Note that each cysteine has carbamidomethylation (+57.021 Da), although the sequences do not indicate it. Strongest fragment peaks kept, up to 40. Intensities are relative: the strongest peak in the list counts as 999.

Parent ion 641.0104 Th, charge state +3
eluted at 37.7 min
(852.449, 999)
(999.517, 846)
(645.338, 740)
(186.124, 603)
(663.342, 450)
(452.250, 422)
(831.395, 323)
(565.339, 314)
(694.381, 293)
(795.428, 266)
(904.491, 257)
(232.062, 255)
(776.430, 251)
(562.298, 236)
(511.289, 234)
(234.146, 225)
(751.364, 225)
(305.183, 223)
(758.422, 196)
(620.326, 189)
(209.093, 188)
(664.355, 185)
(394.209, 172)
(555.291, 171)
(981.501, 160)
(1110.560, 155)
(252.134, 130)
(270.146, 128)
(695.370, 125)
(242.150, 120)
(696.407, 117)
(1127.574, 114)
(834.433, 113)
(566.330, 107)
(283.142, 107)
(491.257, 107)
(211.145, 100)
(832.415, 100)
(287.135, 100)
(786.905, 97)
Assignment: EPGKPATLQFGTEIFASK - very strong
Modifications: none
Elemental formula: C88H137N21O27
Calculated monoisotopic mass: 1919.9993 Da
Explained intensity: 70%
Cleavages seen: 9 of 17
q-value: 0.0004
Neutral mass: 1920.009 Da
Fragment annotation: [(186.124, "int. GK"), (209.093, "b2-H2O"), (234.146, "y2"), (242.150, "int. LQ"), (252.134, "int. PAT-H2O"), (270.146, "int. PAT"), (305.183, "y3"), (394.209, "b4-H2O"), (452.250, "y4"), (511.289, "int. PATLQ"), (555.291, "b11-NH3²⁺"), (562.298, "b6-H2O"), (565.339, "y5"), (663.342, "b7-H2O"), (694.381, "y6"), (776.430, "b8-H2O"), (795.428, "y7"), (834.433, "y8-H2O"), (852.449, "y8"), (904.491, "b9-H2O"), (981.501, "y9-H2O"), (999.517, "y9"), (1110.560, "y10-NH3"), (1127.574, "y10")]

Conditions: SDS lysis with sonication, acetone precipitation, solubilisation in urea, RapiGest or deoxycholate, reduction and alkylation, trypsin digestion, C18 desalting, PTMScan acetyl-lysine immunoaffinity enrichment, LC-MS/MS on a Q Exactive HF. Cleaved with trypsin. Setup: Q Exactive HF, HCD.